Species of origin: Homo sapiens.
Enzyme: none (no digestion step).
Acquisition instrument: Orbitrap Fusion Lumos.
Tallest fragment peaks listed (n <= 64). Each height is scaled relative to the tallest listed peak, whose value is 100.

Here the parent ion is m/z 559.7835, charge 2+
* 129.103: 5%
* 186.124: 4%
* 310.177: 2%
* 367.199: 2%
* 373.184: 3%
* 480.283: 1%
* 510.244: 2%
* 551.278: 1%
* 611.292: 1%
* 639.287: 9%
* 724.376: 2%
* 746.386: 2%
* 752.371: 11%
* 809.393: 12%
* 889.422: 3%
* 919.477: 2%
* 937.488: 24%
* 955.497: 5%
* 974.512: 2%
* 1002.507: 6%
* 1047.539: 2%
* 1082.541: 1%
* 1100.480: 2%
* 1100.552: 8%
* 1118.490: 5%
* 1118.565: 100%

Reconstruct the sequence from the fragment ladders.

Precursor m/z = 559.7835, charge = 2+, neutral mass = 1117.552 Da.

y series, read from the C-terminus, starting from water plus a proton (19.018):
y2 310.177: +291.159 = a gap (could be K + Y, in either order)
y3 367.199: +57.022 = G
y4 480.283: +113.084 = L/I
y6 746.386: +266.103 = a gap (could be E + H, in either order)
The last y ion falls 372.17 short of MH+, which corresponds to a gap consistent with W + W

b series, N-terminal residue first, counted from a proton (1.007):
b? 373.184: +372.177 = a gap consistent with W + W
b? 510.244: +137.060 = H
b? 639.287: +129.043 = E
b? 752.371: +113.084 = L/I
b? 809.393: +57.022 = G
b? 937.488: +128.095 = K
From the last b ion up to MH+ less water: 163.06 = Y

Together the steps give {372.177}HELGKY, with each open stretch written as its mass. Each L may be isoleucine.

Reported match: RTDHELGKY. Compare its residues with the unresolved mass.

372.177: RTD, 372.176 by calculation
Peptide mass: 1117.552 Da (calculated).

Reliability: 0.99
Peak assignments: 310.18: y2, 367.20: y3, 373.18: b3, 480.28: y4, 510.24: b4, 611.29: a5, 639.29: b5, 724.38: a6, 746.39: y6, 752.37: b6, 809.39: b7, 919.48: b8-H2O, 937.49: b8, 1118.57: prec